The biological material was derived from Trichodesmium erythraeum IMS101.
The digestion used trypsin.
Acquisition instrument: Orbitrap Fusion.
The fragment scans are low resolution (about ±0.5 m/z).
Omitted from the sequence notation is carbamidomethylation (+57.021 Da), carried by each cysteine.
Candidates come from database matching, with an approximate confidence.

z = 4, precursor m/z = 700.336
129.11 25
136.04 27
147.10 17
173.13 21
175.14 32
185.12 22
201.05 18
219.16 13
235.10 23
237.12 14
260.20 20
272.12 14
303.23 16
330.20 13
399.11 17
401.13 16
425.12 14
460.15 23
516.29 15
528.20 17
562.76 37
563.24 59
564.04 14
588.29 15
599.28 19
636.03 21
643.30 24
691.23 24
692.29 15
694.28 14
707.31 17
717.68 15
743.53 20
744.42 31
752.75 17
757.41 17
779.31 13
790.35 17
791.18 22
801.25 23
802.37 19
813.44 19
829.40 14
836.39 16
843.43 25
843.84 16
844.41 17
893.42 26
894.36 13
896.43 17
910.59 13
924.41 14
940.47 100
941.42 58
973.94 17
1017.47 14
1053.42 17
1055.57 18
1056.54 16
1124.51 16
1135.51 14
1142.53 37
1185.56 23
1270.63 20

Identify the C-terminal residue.
Lysine, K.

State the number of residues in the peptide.
The peptide is 24 residues long.

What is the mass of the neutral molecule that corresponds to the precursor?
Computed: 2797.315 Da. Method: (m/z − 1.00728) × 4.

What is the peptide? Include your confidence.
ISDLTYCCGQDSKPDEEKIIADLK (99%)

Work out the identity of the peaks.
y1-H2O 129.11 | immonium Y 136.04 | y1 147.10 | a2 173.13 | b2 201.05 | y2 260.20 | y11²⁺ 636.03 | y13²⁺ 743.53 | y14²⁺ 801.25 | b14²⁺ 813.44 | y16²⁺ 893.42 | y17²⁺ 973.94 | y19²⁺ 1135.51 | y20²⁺ 1185.56 | y11 1270.63